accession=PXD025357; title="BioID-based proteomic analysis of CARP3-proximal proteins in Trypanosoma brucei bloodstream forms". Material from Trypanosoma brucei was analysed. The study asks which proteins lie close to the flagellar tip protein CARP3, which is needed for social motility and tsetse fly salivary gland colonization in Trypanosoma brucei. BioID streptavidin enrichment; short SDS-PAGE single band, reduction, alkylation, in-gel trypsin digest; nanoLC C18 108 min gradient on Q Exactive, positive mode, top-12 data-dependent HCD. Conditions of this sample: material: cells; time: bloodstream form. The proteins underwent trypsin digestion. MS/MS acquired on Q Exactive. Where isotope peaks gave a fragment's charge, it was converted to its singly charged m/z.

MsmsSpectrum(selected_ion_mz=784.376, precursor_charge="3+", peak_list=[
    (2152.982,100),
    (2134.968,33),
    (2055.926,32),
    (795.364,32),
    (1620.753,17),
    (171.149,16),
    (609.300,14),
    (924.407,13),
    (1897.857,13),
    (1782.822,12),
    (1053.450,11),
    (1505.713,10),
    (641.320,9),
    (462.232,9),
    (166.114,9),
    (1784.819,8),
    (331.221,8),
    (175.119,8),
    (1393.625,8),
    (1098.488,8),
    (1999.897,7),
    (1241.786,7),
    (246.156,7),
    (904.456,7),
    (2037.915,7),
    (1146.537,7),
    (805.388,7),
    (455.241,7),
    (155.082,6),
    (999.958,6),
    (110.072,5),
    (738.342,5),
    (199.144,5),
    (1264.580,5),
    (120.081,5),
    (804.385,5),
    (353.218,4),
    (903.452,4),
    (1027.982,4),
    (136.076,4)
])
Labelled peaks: 175.119 (y1) | 331.221 (y2) | 166.114 (y2 2+) | 1264.580 (y10) | 1393.625 (y11) | 1620.753 (y13) | 1897.857 (y15) | 999.958 (y16 2+) | 2055.926 (y17) | 2152.982 (y18) | 199.144 (b2) | 353.218 (b4) | 2037.915 (y17-H2O) | 2134.968 (y18-H2O) | 171.149 (a2) | 155.082 (int PG) | 136.076 (imm Y)
Sequence: VVPGTNYNLEIQ[+0.9840]C[+57.0215]GMIDDRR
Assignment confidence: 0.75
Alternatives: VVPGTNYN[+0.9840]LEIQC[+57.0215]GMIDDRR, probability 0.05
These differ only in where the modification sits.
Neutral mass: 2350.106 Da